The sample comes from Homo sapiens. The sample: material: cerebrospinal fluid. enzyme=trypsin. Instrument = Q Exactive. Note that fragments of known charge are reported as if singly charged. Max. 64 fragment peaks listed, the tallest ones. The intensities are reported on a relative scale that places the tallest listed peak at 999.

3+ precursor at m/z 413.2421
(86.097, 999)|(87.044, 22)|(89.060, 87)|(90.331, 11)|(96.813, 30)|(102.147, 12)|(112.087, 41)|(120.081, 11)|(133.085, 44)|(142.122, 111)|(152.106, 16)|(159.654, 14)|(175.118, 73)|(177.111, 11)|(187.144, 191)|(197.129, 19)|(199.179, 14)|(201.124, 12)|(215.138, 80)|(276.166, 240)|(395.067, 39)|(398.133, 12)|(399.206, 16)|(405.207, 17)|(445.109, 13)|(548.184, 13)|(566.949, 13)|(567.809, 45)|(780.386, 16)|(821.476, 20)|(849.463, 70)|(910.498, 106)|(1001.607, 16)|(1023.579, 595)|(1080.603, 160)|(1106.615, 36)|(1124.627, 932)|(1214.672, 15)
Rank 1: ITLLSALVETR with a sodium ion in place of a proton (+21.982 Da) (unlocalised), 90%
Protein match: Alpha-1-antichymotrypsin (SERPINA3, P01011)
Measured neutral mass: 1236.704 Da
Annotated peaks:
- 86.097: imm(L/I)
- 1124.627: y10
- 1023.579: y9
- 276.166: y2
- 187.144: a2
- 910.498: y8
- 215.138: b2
- 175.118: y1
- 112.087: imm(R-NH3)
- 1106.615: y10-H2O
- 197.129: b2-H2O
- 399.206: y7++
- 780.386: y7-NH3
- 201.124: int LS